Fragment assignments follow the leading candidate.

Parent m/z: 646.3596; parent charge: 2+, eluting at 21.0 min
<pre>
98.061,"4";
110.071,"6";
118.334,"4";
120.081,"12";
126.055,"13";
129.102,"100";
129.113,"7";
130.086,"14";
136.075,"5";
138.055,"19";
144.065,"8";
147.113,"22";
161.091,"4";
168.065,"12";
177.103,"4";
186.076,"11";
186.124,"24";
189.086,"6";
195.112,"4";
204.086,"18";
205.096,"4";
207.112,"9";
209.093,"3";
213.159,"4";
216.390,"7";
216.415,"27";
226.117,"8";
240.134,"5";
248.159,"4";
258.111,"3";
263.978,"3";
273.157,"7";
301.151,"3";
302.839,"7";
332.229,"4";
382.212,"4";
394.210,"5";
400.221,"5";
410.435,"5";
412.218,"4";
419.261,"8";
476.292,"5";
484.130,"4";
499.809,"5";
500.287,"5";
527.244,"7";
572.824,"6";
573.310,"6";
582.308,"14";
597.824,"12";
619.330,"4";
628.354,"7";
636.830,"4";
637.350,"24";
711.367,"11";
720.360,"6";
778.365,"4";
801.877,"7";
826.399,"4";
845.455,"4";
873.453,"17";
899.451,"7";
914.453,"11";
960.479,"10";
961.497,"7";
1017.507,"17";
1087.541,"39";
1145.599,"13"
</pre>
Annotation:
- 147.113: y1 +K
- 332.229: y3 +GK
- 419.261: y4 +S
- 572.824: y12^2
- 205.096: b2 +FG
- 873.453: b9
- 960.479: b10 +S
- 1017.507: b11 +G
- 1145.599: b12 +K
- 573.310: b12^2
- 129.102: y1-H2O
- 130.086: y1-NH3
- 177.103: a2
- 845.455: a9
- 637.350: prec-H2O^2
- 273.157: internal SGK
- 120.081: immonium F
- 129.113: immonium R
Proposed sequence: FGGSRTGPLSGKK
Probability: 98%
Runners-up: nothing close
PTMs: none | Mass error: +0.2 ppm | Bond coverage: 6 of 12 | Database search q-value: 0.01 | Measured neutral mass: 1290.705 Da

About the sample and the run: Taxon: Mus musculus. Experimental condition: strain: NRAS-mutated mouse melanoma cells; material: cultured melanoma cells; medium: HAM F-12 with 10% fetal bovine serum; extract: anti-ARAF immunoprecipitation, on-bead tryptic digest. Proteolytic enzyme: trypsin. The mass spectrometer used was Q Exactive HF-X, with HCD as the fragmentation method.